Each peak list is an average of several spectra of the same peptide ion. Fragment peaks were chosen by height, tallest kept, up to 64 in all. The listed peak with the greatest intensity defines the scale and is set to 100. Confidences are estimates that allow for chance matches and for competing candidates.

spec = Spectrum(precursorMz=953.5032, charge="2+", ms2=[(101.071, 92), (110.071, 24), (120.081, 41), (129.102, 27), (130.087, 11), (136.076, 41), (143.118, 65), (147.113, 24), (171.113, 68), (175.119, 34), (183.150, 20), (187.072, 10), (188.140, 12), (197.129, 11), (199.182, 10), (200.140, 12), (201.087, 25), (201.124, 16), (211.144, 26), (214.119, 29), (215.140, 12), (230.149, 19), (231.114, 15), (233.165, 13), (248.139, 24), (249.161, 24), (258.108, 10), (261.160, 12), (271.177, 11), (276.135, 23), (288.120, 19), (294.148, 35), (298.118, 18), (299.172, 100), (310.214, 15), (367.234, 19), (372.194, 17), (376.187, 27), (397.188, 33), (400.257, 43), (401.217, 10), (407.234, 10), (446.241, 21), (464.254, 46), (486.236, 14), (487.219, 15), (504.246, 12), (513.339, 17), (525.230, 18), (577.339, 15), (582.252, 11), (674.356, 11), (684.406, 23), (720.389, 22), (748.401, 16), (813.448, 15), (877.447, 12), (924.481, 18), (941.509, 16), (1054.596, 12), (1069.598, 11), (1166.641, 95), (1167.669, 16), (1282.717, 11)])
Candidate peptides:
  GLQFLDLIQEGN(deam)IGLM(ox)K [65%]
  GLQFLDLIQ(deam)EGNIGLM(ox)K [35%]
Assignments under the best match: 101.071 [immonium Q] | 120.081 [immonium F] | 129.102 [y1-H2O+] | 130.087 [y1-NH3+] | 143.118 [a2+] | 147.113 [y1+] | 171.113 [b2+] | 230.149 [y2-CH4SO+] | 271.177 [a3+] | 276.135 [y2-H2O+] | 294.148 [y2+] | 299.172 [b3+] | 376.187 [int FLD] | 400.257 [y4-CH4SO+] | 407.234 [y3+] | 446.241 [b4+] | 464.254 [y4+] | 504.246 [int QFLD] | 513.339 [y5-CH4SO+] | 577.339 [y5+] | 674.356 [b6+]

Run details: Sampled organism(s): Escherichia coli. The experiment used HCD for fragmentation.